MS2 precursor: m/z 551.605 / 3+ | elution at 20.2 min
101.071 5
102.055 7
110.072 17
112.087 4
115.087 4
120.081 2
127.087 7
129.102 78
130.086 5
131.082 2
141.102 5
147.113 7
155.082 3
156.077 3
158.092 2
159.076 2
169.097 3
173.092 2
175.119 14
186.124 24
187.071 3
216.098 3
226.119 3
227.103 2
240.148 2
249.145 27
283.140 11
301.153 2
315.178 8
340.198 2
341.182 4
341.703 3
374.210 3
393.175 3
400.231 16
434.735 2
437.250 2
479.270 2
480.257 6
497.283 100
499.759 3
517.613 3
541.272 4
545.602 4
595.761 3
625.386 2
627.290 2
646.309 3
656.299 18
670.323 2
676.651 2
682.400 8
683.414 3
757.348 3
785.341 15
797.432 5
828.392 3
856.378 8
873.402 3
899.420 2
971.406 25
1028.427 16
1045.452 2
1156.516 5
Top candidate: GTRPEDEADGKPPQR, confident, 99%
Mods: none
Chemical formula: C67H109N23O26
Bond coverage: 11 of 14
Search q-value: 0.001
Protein match: Sodium- and chloride-dependent taurine transporter (Slc6a6, O35316)
Explained peaks: 101.071 (immonium Q); 102.055 (immonium E); 112.087 (immonium R-NH3); 131.082 (a2); 158.092 (b3²⁺); 159.076 (b2); 175.119 (y1); 186.124 (internal GK); 187.071 (internal AD); 226.119 (internal PQ); 227.103 (internal PE); 249.145 (y4²⁺); 301.153 (internal DGK); 315.178 (b3); 341.703 (y6²⁺); 393.175 (b7²⁺); 400.231 (y3); 434.735 (y8²⁺); 479.270 (y4-H2O); 480.257 (y4-NH3); 497.283 (y4); 541.272 (b5); 545.602 (p-H2O³⁺); 627.290 (b12²⁺); 656.299 (b6); 682.400 (y6); 757.348 (a7); 785.341 (b7); 797.432 (y7); 856.378 (b8); 971.406 (b9); 1028.427 (b10); 1156.516 (b11)

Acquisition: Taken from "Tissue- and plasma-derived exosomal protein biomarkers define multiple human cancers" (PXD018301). Species listed for the study: Homo sapiens and Mus musculus. Experimental condition: strain: 4T1 (breast cancer cell line); material: exosomes from cell culture supernatant; extract: sequential ultracentrifugation, tryptic digest. The sample was digested using trypsin. The fragmentation method was HCD.